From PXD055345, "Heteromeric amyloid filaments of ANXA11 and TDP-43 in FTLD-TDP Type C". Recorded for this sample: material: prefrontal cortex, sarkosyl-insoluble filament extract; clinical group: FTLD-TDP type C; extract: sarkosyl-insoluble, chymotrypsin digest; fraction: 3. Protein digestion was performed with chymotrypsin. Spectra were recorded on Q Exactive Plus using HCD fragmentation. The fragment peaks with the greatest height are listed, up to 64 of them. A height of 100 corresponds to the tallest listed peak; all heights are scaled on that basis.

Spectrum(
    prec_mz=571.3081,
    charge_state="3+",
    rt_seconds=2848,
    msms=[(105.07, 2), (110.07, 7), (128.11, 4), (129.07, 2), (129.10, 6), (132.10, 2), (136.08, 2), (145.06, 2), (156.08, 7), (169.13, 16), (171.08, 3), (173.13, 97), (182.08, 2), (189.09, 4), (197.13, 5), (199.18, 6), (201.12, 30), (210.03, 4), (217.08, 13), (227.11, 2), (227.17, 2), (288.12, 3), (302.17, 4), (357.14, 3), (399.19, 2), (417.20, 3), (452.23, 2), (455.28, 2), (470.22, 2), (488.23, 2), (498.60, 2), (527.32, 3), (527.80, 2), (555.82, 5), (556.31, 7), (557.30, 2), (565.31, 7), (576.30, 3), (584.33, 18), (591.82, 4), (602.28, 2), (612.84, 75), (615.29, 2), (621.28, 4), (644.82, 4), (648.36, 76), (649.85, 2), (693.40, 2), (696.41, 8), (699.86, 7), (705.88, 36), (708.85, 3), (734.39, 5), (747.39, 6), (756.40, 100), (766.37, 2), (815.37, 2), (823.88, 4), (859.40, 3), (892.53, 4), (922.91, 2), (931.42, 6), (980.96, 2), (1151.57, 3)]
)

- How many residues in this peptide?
  18 amino acid residues.

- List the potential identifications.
  1. SITDAGGGGSPVPTRRAL [99%]

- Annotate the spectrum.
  {"132.10": "y(1)", "455.28": "y(8)++", "527.32": "y(10)++", "555.82": "y(11)++", "584.33": "y(12)++", "612.84": "y(13)++", "648.36": "y(14)++", "705.88": "y(15)++", "756.40": "y(16)++", "201.12": "b(2)", "302.17": "b(3)", "417.20": "b(4)", "488.23": "b(5)", "602.28": "b(7)", "696.41": "y(6)-NH3", "892.53": "y(8)-NH3", "747.39": "y(16)-H2O++", "399.19": "b(4)-H2O", "470.22": "b(5)-H2O", "173.13": "a(2)", "565.31": "parent-H2O+++", "129.07": "int. AG", "145.06": "int. GS", "169.13": "int. PV-CO", "189.09": "int. TD-CO", "197.13": "int. PV", "217.08": "int. TD", "288.12": "int. TDA"}